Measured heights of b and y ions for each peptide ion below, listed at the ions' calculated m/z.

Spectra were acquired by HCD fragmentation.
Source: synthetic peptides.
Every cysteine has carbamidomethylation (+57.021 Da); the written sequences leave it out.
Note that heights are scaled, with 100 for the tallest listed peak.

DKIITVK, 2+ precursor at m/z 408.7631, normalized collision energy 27
573.397 100 "y5+", 147.113 48 "y1+", 460.313 41 "y4+", 351.250 37 "y6++", 244.129 30 "b2+",
347.229 27 "y3+", 246.181 15 "y2+", 357.213 13 "b3+", 571.345 6 "b5+", 701.492 6 "y6+",
470.297 4 "b4+"

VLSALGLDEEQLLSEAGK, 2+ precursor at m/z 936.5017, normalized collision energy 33
1388.690 100 "y13+", 491.246 56 "y5+", 1218.585 48 "y11+", 213.160 45 "b2+", 604.330 32 "y6+",
371.229 29 "b4+", 300.192 28 "b3+", 1331.669 22 "y12+", 275.171 21 "y3+", 717.414 20 "y7+",
974.515 19 "y9+", 1501.774 18 "y14+", 204.134 17 "y2+", 1659.844 16 "y16+", 1103.558 15 "y10+",
845.473 14 "y8+", 404.214 13 "y4+", 147.113 7 "y1+", 1572.812 6 "y15+", 541.334 6 "b6+"

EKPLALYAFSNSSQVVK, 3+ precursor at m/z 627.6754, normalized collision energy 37
848.447 100 "y8+", 147.113 70 "y1+", 647.372 62 "y6+", 761.415 59 "y7+", 246.181 54 "y2+",
258.145 53 "b2+", 652.403 50 "b6+", 560.340 44 "y5+", 995.516 37 "y9+", 345.250 35 "y3+",
539.319 26 "b5+", 886.503 22 "b8+", 1066.553 21 "y10+", 473.308 19 "y4+", 815.466 18 "b7+",
173.128 9 "y3++", 468.282 5 "b4+", 408.237 5 "b7++", 355.198 4 "b3+", 1229.616 3 "y11+",
1033.572 3 "b9+", 443.755 2 "b8++", 326.705 2 "b6++", 381.211 1 "y7++"